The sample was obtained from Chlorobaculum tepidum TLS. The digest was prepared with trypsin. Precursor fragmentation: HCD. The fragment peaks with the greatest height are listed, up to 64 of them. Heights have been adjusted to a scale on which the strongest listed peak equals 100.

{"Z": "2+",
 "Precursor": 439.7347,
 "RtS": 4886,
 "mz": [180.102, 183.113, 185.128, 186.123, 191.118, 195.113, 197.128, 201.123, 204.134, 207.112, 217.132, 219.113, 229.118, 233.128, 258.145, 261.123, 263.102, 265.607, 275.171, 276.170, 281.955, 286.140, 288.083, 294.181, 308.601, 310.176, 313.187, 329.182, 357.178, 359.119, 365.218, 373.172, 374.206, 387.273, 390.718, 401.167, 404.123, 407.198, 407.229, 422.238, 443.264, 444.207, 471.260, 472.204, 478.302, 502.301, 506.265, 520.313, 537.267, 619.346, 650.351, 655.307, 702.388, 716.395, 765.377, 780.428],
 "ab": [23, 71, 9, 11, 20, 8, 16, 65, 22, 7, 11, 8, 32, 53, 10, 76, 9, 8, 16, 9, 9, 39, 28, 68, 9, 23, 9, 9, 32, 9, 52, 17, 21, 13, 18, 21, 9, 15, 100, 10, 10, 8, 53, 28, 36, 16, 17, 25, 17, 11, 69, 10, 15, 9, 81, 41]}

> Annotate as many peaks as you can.
a2 at 201.123 | b2 at 229.118 | a3 at 258.145 | y2-H2O at 276.170 | b3 at 286.140 | int. DGD at 288.083 | y2 at 294.181 | int. GDIA at 357.178 | y3 at 365.218 | a4 at 373.172 | b4 at 401.167 | y4 at 478.302 | y6 at 650.351 | y7 at 765.377

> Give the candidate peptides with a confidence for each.
LDGDIAFK
Confidence in the match: 99%

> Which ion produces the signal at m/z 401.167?
Ion: b4. m/z: 401.167. Corresponds to the first 4 residues (LDGD), charge 1+.

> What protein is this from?
LPS-assembly protein LptD central domain-containing protein (CT0523, Q8KF09), residues 319 to 326.